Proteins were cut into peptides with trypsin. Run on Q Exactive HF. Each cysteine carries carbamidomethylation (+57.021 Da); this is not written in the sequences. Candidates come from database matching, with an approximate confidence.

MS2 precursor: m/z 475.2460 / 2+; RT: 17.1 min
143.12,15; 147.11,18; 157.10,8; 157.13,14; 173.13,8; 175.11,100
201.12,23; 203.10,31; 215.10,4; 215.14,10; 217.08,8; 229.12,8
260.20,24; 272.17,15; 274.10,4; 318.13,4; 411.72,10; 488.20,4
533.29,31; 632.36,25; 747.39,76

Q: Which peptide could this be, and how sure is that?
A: TTDVTGN(deam)IK
Reliability: 98%

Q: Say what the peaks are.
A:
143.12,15 ?; 147.11,18 y1+; 157.10,8 ?; 157.13,14 ?; 173.13,8 int VT-CO; 175.11,100 ?
201.12,23 int VT; 203.10,31 b2+; 215.10,4 int DV; 215.14,10 ?; 217.08,8 int TD; 229.12,8 int N(deam)I
260.20,24 y2+; 272.17,15 ?; 274.10,4 int TGN(deam); 318.13,4 b3+; 411.72,10 ?; 488.20,4 ?
533.29,31 y5+; 632.36,25 y6+; 747.39,76 y7+

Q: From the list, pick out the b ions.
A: b2 and b3.

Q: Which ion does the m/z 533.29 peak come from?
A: The identity of the m/z 533.29 peak is y5+: the last 5 residues (TGNIK), charge 1+.